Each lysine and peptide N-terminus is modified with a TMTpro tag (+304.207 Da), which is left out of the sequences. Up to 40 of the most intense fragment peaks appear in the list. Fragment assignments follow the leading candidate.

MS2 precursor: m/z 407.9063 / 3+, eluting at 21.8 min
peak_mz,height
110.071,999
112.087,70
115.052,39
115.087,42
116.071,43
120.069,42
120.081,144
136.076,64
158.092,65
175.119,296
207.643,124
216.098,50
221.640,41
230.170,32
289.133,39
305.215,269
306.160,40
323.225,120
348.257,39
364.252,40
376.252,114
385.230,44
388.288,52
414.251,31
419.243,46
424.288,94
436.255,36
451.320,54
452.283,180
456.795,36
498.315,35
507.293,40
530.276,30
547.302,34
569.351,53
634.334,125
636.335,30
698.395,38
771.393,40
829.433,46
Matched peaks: 175.119: y1, 376.252: b1, 507.293: b2, 636.335: b3, 158.092: y1-17, 385.230: y3-17, 498.315: y4-17, 569.351: y5-17, 698.395: y6-17, 829.433: y7-17, 348.257: a1, 112.087: imm(R-17), 305.215: tag ion
Best match: AMEALARR
Confidence: 99%
Could also be: none found
Modified residues: only the fixed ones
Monoisotopic mass: 1220.6984 Da
Precursor neutral mass: 1220.697 Da

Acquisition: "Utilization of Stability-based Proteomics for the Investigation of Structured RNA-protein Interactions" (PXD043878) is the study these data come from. The sample was sourced from Homo sapiens. The sample: strain: LNCaP; material: nuclear lysate. Peptides were generated by digestion with trypsin. Which instrument and fragmentation? Orbitrap Exploris 480 and HCD.